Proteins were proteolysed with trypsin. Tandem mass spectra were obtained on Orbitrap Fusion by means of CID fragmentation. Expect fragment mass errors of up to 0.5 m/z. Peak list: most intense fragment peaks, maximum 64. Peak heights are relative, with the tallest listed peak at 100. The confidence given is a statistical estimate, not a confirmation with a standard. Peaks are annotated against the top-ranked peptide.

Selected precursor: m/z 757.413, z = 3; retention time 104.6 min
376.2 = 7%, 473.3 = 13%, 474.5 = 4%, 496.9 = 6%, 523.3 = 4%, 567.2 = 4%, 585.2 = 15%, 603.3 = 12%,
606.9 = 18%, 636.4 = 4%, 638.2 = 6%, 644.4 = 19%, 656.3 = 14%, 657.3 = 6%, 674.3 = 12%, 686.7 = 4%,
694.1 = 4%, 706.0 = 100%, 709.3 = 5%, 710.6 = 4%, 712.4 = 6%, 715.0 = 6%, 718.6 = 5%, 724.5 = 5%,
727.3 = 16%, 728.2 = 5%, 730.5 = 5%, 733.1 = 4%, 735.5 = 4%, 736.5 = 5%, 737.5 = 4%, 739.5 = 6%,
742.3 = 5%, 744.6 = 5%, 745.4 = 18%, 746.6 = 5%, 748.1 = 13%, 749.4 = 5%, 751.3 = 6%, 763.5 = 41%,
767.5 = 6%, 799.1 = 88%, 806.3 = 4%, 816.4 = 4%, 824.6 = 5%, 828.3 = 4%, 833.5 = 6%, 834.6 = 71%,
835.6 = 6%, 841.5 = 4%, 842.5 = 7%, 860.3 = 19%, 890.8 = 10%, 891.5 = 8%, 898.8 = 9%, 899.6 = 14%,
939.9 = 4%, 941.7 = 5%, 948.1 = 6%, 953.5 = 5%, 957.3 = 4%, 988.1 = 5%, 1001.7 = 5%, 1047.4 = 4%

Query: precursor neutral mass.
Computed: 2269.217 Da. Method: (m/z − 1.00728) × 3.

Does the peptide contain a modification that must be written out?
Yes. The peptide carries the following: a TMT 6/10/11-plex tag on K20.

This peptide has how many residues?
Residues: 20.

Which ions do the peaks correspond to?
m/z 376.2: y1
m/z 523.3: y2
m/z 585.2: b6-H2O
m/z 603.3: b6
m/z 606.9: y9²⁺
m/z 656.3: b7-H2O
m/z 674.3: b7
m/z 706.0: y11²⁺
m/z 727.3: b8-H2O
m/z 728.2: b8-H2O isotope
m/z 745.4: b8
m/z 746.6: b8 isotope
m/z 763.5: y12²⁺
m/z 799.1: y13²⁺
m/z 834.6: y14²⁺
m/z 860.3: b9
m/z 890.8: y15²⁺
m/z 941.7: y16²⁺

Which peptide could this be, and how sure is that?
ATSETLAADPTPAATIVHFK(+229.16), 99%

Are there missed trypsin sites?
Missed cleavages: none.